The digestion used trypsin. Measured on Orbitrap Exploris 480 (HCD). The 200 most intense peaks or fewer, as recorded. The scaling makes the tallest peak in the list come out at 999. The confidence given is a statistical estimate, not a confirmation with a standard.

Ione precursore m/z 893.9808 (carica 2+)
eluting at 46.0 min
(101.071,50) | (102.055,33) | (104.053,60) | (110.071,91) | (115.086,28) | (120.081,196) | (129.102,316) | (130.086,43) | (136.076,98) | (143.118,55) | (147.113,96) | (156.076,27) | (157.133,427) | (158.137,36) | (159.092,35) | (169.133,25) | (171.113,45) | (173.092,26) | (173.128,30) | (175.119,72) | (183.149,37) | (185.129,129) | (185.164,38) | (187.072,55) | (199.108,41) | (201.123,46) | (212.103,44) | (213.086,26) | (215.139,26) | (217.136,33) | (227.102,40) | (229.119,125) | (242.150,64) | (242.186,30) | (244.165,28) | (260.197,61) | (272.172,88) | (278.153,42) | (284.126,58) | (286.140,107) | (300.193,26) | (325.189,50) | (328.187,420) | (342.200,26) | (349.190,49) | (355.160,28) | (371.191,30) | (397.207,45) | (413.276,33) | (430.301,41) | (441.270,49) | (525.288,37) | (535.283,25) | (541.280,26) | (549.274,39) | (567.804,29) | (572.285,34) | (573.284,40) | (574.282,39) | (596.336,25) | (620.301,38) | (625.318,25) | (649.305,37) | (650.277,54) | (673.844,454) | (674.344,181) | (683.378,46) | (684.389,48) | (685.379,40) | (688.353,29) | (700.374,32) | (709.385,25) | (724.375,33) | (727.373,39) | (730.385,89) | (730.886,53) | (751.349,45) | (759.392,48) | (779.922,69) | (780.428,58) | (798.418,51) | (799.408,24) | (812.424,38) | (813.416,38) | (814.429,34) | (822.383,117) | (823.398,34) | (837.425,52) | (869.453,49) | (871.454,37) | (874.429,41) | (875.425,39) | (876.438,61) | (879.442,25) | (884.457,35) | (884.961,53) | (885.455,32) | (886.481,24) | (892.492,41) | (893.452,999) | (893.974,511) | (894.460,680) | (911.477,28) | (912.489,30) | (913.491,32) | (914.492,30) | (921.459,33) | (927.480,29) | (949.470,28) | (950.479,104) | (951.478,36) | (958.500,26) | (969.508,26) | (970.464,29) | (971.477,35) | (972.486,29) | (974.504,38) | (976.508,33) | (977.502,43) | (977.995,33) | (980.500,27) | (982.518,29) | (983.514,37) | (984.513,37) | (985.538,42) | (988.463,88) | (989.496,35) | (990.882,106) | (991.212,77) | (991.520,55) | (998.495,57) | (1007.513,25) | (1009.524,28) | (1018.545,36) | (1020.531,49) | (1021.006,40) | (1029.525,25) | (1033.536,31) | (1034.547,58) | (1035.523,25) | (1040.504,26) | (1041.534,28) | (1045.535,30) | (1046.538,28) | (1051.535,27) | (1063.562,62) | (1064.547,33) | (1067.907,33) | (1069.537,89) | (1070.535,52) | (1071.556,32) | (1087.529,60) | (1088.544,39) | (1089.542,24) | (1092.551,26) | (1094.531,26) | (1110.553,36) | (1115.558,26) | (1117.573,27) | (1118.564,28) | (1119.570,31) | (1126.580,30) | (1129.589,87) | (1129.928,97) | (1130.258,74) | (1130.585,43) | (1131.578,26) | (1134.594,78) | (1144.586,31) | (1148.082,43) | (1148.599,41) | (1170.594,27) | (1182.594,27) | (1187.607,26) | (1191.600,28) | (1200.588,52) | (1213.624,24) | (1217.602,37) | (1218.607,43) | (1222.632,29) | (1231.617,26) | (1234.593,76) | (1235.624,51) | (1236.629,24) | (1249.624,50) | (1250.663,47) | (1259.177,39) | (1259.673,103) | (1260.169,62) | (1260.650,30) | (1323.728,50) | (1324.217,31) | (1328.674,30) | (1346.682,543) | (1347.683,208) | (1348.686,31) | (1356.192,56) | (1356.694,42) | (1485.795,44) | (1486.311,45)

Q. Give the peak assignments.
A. [(102.055, "imm E"), (104.053, "imm M"), (129.102, "y1-H2O"), (130.086, "y1-NH3"), (147.113, "y1"), (201.123, "a2"), (229.119, "b2"), (278.153, "y2"), (284.126, "int(PDA)"), (300.193, "a3"), (328.187, "b3"), (349.190, "y3"), (397.207, "int(LPDA)"), (413.276, "a4"), (441.270, "b4"), (549.274, "y5"), (567.804, "y11++"), (596.336, "int(PDALKA)"), (620.301, "y6"), (625.318, "y12++"), (673.844, "y13++"), (674.344, "y13++ M+1"), (730.385, "y14++"), (730.886, "y14++ M+1"), (751.349, "y7"), (779.922, "y15++"), (780.428, "y15++ M+1"), (822.383, "y8"), (837.425, "y16++"), (884.961, "p-H2O++"), (893.974, "p++"), (950.479, "y9"), (951.478, "y9 M+1"), (1063.562, "y10"), (1117.573, "y11-NH3"), (1134.594, "y11"), (1231.617, "y12-H2O"), (1249.624, "y12"), (1328.674, "y13-H2O"), (1346.682, "y13"), (1347.683, "y13 M+1"), (1348.686, "y13 M+2")]

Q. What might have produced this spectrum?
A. LDVLPDALKAMAAEAMK
Estimated probability: 99%
Close rivals: n/a